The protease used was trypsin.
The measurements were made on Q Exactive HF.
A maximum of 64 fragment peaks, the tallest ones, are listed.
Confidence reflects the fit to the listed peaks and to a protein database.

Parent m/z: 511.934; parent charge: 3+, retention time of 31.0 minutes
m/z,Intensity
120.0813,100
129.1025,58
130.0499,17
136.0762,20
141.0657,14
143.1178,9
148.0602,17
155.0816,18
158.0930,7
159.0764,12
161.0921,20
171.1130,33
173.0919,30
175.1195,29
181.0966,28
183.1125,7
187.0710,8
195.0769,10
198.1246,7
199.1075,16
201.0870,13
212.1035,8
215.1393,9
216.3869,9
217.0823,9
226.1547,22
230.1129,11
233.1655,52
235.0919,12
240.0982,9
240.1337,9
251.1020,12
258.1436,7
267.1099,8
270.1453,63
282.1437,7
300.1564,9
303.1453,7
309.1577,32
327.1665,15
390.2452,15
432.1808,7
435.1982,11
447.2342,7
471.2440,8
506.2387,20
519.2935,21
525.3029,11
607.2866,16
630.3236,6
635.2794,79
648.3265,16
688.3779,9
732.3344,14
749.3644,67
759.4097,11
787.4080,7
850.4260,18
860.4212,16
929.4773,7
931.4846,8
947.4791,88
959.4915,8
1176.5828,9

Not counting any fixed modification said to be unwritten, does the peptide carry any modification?
None to report.

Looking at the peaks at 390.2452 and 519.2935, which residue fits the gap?
Here the gap is 129.0483, a match for glutamate (E) with its residue mass of 129.0426.

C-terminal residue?
R (arginine).

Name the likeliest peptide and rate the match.
- IFPTQPTTEESKR - 99%

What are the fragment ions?
175.1195 (y1), 390.2452 (y3), 519.2935 (y4), 648.3265 (y5), 850.4260 (y7), 947.4791 (y8), 1176.5828 (y10), 158.0930 (y1-NH3), 630.3236 (y5-H2O), 929.4773 (y8-H2O), 233.1655 (a2), 282.1437 (int PTT-H2O), 300.1564 (int PTT), 309.1577 (int PTQ-H2O), 327.1665 (int PTQ), 120.0813 (Imm-F)

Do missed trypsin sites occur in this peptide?
The missed-cleavage count is 1, with no cut after K12.

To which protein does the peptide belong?
Ubiquitin 3 binding protein But2 C-terminal domain-containing protein (ALT_2739, A0AAN4PFT5, Aspergillus lentulus), residues 136 to 148.

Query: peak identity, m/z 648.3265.
The peak at m/z 648.3265 is y5: the last 5 residues (EESKR), charge 1+.

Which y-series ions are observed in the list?
y1, y3, y4, y5, y7, y8 and y10.